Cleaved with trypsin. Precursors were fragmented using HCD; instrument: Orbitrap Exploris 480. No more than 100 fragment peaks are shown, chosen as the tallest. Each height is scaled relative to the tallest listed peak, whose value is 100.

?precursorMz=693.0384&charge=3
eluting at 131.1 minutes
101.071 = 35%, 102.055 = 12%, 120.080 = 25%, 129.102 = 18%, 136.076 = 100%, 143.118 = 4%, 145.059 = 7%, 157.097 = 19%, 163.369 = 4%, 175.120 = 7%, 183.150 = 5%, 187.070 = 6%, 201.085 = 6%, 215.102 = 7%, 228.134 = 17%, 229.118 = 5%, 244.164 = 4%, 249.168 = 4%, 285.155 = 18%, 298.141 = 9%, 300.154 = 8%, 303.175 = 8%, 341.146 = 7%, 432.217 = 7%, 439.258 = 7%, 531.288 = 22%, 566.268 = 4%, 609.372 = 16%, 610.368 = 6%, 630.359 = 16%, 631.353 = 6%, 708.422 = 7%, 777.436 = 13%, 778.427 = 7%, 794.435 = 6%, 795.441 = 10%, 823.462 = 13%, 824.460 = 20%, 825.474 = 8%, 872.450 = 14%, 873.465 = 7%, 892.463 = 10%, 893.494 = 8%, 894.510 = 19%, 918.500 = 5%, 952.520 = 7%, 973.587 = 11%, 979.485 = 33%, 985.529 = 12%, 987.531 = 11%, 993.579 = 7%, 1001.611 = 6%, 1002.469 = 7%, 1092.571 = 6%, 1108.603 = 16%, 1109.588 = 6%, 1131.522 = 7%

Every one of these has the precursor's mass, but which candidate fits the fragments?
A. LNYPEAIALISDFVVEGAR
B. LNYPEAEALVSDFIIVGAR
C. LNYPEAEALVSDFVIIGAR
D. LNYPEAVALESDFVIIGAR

A: LNYPEAIALISDFVVEGAR. b and y ions that find a matching peak: 13 for A, 4 for B, 4 for C and 4 for D.

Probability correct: 99%
Annotation:
  136.076 Imm-Y
  979.485 y9
  120.080 Imm-F
  531.288 y5
  228.134 b2
  630.359 y6
  872.450 b8
  777.436 y7
  102.055 Imm-E
  985.529 b9
  795.441 y15^2+
  892.463 y8
  298.141 internal PEA
  303.175 y3
  175.120 y1
  432.217 y4
  1092.571 y10
  201.085 internal EA
  187.070 internal EG
  229.118 internal VE